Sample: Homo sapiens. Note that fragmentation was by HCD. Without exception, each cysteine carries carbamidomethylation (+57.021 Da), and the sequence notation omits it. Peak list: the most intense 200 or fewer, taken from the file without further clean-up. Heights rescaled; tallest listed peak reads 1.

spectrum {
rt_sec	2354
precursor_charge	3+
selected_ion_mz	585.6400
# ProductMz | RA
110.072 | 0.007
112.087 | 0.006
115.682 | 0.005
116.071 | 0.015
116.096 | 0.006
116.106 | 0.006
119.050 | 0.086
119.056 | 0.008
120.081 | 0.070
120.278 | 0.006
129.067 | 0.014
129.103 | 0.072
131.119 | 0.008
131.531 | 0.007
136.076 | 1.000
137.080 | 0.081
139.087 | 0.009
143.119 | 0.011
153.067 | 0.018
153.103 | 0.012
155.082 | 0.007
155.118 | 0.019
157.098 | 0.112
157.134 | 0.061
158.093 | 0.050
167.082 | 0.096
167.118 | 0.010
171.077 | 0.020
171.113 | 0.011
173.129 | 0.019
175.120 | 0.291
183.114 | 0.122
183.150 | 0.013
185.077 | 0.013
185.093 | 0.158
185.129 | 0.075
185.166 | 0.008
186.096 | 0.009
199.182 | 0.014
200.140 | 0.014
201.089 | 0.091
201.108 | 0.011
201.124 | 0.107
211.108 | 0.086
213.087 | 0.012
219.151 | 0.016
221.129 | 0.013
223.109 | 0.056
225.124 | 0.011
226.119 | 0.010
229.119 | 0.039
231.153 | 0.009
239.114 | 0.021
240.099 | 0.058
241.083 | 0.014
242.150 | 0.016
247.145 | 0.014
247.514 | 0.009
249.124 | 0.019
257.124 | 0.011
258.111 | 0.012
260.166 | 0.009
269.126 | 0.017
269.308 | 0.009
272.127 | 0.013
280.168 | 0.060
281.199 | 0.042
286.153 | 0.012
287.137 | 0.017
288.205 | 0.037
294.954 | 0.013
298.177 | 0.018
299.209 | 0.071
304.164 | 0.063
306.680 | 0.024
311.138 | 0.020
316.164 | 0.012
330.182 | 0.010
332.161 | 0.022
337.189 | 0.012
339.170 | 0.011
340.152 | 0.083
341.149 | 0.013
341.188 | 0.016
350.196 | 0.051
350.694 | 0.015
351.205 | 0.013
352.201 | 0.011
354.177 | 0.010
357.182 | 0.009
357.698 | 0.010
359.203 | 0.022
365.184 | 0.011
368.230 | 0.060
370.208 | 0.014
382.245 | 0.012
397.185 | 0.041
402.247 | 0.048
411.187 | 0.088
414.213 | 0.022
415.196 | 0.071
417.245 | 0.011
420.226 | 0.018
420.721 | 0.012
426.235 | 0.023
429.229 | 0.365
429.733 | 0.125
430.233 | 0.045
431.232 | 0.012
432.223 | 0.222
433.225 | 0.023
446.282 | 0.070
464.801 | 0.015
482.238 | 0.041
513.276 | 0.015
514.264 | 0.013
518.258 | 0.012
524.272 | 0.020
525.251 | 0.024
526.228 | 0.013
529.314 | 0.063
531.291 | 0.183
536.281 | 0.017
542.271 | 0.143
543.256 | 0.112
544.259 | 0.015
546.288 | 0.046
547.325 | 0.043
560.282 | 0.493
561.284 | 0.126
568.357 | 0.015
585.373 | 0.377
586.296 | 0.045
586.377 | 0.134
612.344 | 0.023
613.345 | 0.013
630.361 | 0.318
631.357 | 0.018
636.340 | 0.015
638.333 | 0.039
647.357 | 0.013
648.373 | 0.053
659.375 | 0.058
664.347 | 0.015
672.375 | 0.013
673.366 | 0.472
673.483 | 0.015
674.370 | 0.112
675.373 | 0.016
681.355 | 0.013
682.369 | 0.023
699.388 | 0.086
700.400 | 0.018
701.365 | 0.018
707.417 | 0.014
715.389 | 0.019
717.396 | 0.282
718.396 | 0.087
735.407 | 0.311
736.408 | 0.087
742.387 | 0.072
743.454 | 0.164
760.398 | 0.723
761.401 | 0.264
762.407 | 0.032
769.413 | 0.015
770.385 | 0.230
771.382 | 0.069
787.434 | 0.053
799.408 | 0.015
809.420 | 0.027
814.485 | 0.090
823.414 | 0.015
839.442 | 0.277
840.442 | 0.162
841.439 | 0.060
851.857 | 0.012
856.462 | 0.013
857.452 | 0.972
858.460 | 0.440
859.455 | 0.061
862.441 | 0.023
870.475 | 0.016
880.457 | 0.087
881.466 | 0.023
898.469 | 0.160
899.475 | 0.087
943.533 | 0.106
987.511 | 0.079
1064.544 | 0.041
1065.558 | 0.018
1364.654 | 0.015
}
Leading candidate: KAVFTTSYPSLQQER
Confidence: high
Modifications: none; Molecular formula: C78H123N21O25; Protein match: Small RNA 2'-O-methyltransferase (HENMT1, Q5T8I9); Protein positions: 251-265; Species: Homo sapiens; Order taken from the database: K1-A2
Interpreted peaks: 175.12 = y1 | 304.16 = y2 | 432.22 = y3 | 560.28 = y4 | 673.37 = y5 | 337.19 = y5^2 | 760.40 = y6 | 857.45 = y7 | 429.23 = y7^2 | 200.14 = b2 | 299.21 = b3 | 446.28 = b4 | 547.33 = b5 | 648.37 = b6 | 735.41 = b7 | 898.47 = b8 | 158.09 = y1-NH3 | 286.15 = y2-H2O | 287.14 = y2-NH3 | 414.21 = y3-H2O | 415.20 = y3-NH3 | 542.27 = y4-H2O | 543.26 = y4-NH3 | 742.39 = y6-H2O | 839.44 = y7-H2O | 420.23 = y7-H2O^2 | 183.11 = b2-NH3 | 281.20 = b3-H2O | 529.31 = b5-H2O | 630.36 = b6-H2O | 717.40 = b7-H2O | 359.20 = b7-H2O^2 | 880.46 = b8-H2O | 1064.54 = b10-H2O | 707.42 = a7 | 870.48 = a8 | 143.12 = internal AV-CO | 157.10 = internal PS-CO | 167.08 = internal PS-H2O | 171.11 = internal AV | 173.13 = internal SL-CO | 185.09 = internal PS | 201.12 = internal SL | 219.15 = internal VF-CO | 221.13 = internal FT-CO | 240.10 = internal QE-H2O | 242.15 = internal LQ | 247.15 = internal VF | 249.12 = internal FT | 257.12 = internal QQ | 258.11 = internal QE | 280.17 = internal PSL-H2O | 298.18 = internal PSL | 370.21 = internal LQQ | 426.24 = internal PSLQ | 112.09 = imm. R-NH3 | 120.08 = imm. F | 136.08 = imm. Y | 137.08 = imm. Y+i | 186.10 = internal PS+i | 429.73 = y7^2+i | 430.23 = y7^2+2i | 433.23 = y3+i | 544.26 = y4-NH3+i | 561.28 = y4+i | 674.37 = y5+i | 675.37 = y5+2i | 718.40 = b7-H2O+i | 736.41 = b7+i | 761.40 = y6+i | 762.41 = y6+2i | 840.44 = y7-H2O+i | 841.44 = y7-H2O+2i | 858.46 = y7+i | 881.47 = b8-H2O+i | 899.48 = b8+i